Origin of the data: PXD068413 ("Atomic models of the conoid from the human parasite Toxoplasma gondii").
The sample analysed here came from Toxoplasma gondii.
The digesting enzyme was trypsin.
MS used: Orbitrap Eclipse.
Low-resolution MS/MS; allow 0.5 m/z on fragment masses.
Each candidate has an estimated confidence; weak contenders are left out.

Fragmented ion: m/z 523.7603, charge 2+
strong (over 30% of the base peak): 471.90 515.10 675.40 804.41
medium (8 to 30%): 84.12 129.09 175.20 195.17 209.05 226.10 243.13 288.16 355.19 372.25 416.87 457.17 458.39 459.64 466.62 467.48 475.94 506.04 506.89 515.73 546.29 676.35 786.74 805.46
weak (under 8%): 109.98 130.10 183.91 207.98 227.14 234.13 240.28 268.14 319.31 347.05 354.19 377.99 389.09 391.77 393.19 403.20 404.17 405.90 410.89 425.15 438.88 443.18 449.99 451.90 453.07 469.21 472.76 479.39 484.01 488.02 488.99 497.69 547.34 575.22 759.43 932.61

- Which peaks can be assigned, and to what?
  y1	175.20
y2	288.16
y4	546.29
y5	675.40
y6	804.41
y7	932.61
b2	243.13
b3	372.25
b6	759.43
b2-NH3	226.10
b3-H2O	354.19
b3-NH3	355.19
precursor-H2O^2	515.10
precursor-NH3^2	515.73
y4 13C	547.34
y5 13C	676.35
y6 13C	805.46

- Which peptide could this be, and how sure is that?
  1) NKEEEELR | secure, 99%

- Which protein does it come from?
  Eukaryotic translation initiation factor 3 subunit 7, putative (TGME49_317720, A0A125YUR1), residues 135 to 142.

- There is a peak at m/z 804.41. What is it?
  It is y6 at m/z 804.41: the last 6 residues (EEEELR), charge 1+.